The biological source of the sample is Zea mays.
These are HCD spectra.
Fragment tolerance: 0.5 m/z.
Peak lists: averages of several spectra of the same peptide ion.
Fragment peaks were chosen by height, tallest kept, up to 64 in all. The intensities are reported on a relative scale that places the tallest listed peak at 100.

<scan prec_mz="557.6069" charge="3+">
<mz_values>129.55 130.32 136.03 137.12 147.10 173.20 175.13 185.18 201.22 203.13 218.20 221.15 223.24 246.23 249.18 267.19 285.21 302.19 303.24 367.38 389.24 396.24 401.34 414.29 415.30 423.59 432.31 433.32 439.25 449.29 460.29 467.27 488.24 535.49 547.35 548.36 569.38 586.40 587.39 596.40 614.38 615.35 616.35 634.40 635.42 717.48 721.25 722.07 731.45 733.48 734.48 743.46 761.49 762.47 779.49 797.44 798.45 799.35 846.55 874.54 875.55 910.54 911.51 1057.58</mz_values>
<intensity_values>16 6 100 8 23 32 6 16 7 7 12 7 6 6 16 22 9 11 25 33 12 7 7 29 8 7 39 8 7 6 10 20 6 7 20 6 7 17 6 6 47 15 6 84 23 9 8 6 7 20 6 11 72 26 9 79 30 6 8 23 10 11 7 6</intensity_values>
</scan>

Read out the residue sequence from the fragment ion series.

Precursor m/z 557.6069, charge 3+, neutral mass 1669.799 Da.

We read the y series from the C-terminus, starting from water plus a proton (19.018):
y1 147.10: +128.08 = K/Q
y2 246.23: +99.13 = V
y3 303.24: +57.01 = G
y4 432.31: +129.07 = E
y5 547.35: +115.04 = D
y6 634.40: +87.05 = S
y7 797.44: +163.04 = Y
y8 910.54: +113.10 = L/I
y9 1057.58: +147.04 = F
Step from the last y ion to MH+: 613.23 = an unassigned stretch

Series: b; read from: N-terminus; start: a proton (1.007):
b2 201.22: +200.21 = a gap that could be A + E, or C + P, or L/I + S, or T + V
b4 467.27: +266.05 = a gap that could be C + Y, or E + H
b5 614.38: +147.11 = F
b6 761.49: +147.11 = F
b7 874.54: +113.05 = L/I

So far the sequence reads {200.21}{266.05}FFLYSDEGV(K/Q), with masses in place of the unread parts. Mass does not tell L from I, so L stands for either.

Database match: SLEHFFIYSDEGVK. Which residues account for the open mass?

- SL: calculated 200.116, observed 200.21
- EH: calculated 266.102, observed 266.05
Peptide mass: 1669.799 Da (calculated).

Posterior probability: 99%
Assignments:
  136.03 imm(Y)
  147.10 y1
  173.20 a2
  201.22 b2
  246.23 y2
  285.21 y3-H2O
  302.19 a3
  303.24 y3
  414.29 y4-H2O
  432.31 y4
  433.32 y4 iso1
  439.25 a4
  449.29 b4-H2O
  467.27 b4
  547.35 y5
  548.36 y5 iso1
  586.40 a5
  596.40 b5-H2O
  614.38 b5
  615.35 b5 iso1
  634.40 y6
  635.42 y6 iso1
  733.48 a6
  743.46 b6-H2O
  761.49 b6
  762.47 b6 iso1
  797.44 y7
  798.45 y7 iso1
  874.54 b7
  875.55 b7 iso1
  910.54 y8
  911.51 y8 iso1
  1057.58 y9